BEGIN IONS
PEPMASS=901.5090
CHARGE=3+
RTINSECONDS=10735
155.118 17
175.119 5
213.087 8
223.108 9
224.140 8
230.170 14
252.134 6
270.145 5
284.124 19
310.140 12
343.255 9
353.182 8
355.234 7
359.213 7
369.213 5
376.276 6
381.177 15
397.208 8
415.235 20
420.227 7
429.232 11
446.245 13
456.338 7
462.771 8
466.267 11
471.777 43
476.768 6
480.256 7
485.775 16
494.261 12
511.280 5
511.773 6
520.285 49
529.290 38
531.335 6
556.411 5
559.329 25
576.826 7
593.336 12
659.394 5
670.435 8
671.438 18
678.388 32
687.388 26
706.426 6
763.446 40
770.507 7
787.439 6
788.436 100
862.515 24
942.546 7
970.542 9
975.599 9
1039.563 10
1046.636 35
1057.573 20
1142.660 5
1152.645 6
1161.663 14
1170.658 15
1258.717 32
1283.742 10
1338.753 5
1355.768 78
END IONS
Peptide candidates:
#1 [TMT6plex]-ESLQM[Oxidation]SLSLLPPDALVGLITFGR - confident
Calculated monoisotopic mass: 2701.4927 Da | Share of listed intensity explained: 51% | Backbone bonds with an ion: 15 of 22 | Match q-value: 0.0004 | Source protein: Protein transport protein Sec23B (SEC23B, Q15437) | Position in protein: 149-171 | Order taken from the database: M5-L10, T20-G22
What each peak is: y(1) at 175.119; whole tag at 230.170; PDA internal at 284.124; PPD internal at 310.140; b(1) at 359.213; PPDA internal at 381.177; PDAL internal at 397.208; b(2) at 446.245; y(4) at 480.256; PPDAL internal at 494.261; a(3) at 531.335; b(3) at 559.329; y(5) at 593.336; a(4) at 659.394; y(13)²⁺ at 678.388; b(4) at 687.388; y(6) at 706.426; y(7) at 763.446; y(8) at 862.515; b(7)-CH4SO at 970.542; y(9) at 975.599; y(10) at 1046.636; b(8)-CH4SO at 1057.573; y(11) at 1161.663; b(9)-CH4SO at 1170.658; y(12) at 1258.717; b(10)-CH4SO at 1283.742; y(13)-NH3 at 1338.753; y(13) at 1355.768

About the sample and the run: Sample origin: Homo sapiens. Sample details: material: lung tissue; clinical group: never-smoker lung adenocarcinoma without EGFR or ALK alteration; extract: tryptic peptides, high-pH reversed-phase fraction, global proteome; fraction: 1. The digesting enzyme was trypsin. The mass spectrometer used was Q Exactive, with HCD as the fragmentation method.